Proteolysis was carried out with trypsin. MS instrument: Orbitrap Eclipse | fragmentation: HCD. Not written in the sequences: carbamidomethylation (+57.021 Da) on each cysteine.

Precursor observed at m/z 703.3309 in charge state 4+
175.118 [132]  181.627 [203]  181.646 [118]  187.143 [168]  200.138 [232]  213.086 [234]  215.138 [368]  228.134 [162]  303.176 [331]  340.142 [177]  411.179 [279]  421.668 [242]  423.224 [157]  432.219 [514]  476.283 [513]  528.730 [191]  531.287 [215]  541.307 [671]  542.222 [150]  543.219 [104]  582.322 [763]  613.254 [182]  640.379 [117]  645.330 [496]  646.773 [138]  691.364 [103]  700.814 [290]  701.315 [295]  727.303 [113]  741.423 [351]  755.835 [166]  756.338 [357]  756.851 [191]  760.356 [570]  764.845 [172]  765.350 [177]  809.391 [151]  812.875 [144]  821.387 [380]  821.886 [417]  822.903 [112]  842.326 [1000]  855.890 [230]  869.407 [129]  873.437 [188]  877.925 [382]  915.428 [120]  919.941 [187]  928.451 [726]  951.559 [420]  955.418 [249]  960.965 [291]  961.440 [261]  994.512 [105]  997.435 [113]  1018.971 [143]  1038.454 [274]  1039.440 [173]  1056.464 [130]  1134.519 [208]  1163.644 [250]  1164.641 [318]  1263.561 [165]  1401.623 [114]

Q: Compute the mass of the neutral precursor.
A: Taking the proton mass 1.00728 off the m/z and then multiplying by 4 gives 2809.294 Da.

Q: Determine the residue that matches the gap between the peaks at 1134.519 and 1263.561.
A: The gap comes to 129.042. The residue that fits is glutamate (E), residue mass 129.043.

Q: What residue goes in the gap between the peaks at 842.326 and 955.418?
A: gap=113.092; residue=leucine or isoleucine (L/I); residue mass=113.084

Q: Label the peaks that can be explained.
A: 175.118 y1 | 303.176 y2 | 432.219 y3 | 531.287 y4 | 645.330 y5 | 760.356 y6 | 873.437 y7 | 1134.519 y9 | 1263.561 y10 | 700.814 y11 2+ | 764.845 y12 2+ | 821.387 y13 2+ | 877.925 y14 2+ | 928.451 y15 2+ | 340.142 b3 | 411.179 b4 | 542.222 b5 | 613.254 b6 | 727.303 b7 | 842.326 b8 | 421.668 b8 2+ | 955.418 b9 | 1056.464 b10 | 528.730 b10 2+ | 755.835 y12-H2O 2+ | 756.338 y12-NH3 2+ | 812.875 y13-NH3 2+ | 869.407 y14-NH3 2+ | 919.941 y15-NH3 2+ | 1038.454 b10-H2O | 1039.440 b10-NH3 | 187.143 int LT-CO | 215.138 int LT | 701.315 y11 2+ isotope | 765.350 y12 2+ isotope | 821.886 y13 2+ isotope

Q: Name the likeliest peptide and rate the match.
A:
* AMHAMANDLTIIQHETCLDNVEQR - 99%

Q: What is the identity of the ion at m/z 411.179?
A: m/z: 411.179 | Ion: b4 | Description: the first 4 residues (AMHA), charge 1+

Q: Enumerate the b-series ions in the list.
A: b3, b4, b5, b6, b7, b8, b9 and b10.

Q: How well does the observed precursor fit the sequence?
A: The calculated m/z is 703.3309, so the error is 0.0 ppm.

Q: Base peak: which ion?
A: The peak at m/z 842.326 is b8: the first 8 residues (AMHAMAND), charge 1+.